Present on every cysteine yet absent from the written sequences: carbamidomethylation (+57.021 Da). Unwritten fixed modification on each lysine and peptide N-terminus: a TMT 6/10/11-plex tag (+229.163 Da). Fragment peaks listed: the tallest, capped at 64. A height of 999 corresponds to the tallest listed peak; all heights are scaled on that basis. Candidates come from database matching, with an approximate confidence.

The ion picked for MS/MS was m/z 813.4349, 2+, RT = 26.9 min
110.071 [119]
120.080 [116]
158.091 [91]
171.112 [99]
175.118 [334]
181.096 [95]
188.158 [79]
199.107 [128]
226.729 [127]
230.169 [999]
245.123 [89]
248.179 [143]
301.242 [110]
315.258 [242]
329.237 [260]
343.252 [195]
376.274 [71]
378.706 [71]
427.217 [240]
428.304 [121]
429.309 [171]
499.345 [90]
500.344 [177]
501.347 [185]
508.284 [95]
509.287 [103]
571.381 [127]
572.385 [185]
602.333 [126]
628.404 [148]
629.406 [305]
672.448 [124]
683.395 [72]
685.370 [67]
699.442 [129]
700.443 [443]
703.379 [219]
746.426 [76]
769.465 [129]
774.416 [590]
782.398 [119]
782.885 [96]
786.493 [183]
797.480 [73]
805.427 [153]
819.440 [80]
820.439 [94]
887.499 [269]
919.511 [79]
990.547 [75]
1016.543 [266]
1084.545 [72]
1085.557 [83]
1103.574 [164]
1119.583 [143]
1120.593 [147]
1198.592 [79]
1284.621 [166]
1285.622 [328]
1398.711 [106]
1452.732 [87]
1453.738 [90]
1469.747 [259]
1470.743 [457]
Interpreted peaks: 120.080 immonium F, 158.091 y1-NH3, 175.118 y1, 230.169 cleaved tag, 245.123 y2-NH3, 315.258 a1, 343.252 b1, 508.284 y4, 819.440 b6
Ranking: {"ISNSTSVAEVFSR": 0.90}
PTMs: only the fixed ones
Calculated monoisotopic mass: 1624.8623 Da
Explained intensity: 20%
Bonds covered: 4 of 12
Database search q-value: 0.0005
Observed mass: 1624.855 Da
Order not fixed by the main ion series: S2-S6, V7-E9, V10-S12

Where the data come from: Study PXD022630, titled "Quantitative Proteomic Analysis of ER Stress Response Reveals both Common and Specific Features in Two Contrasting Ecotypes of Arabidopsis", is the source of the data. Sample origin: Arabidopsis thaliana. Sample conditions: material: whole seedlings. Digestion: trypsin. MS2 spectra: HCD, acquired on Q Exactive.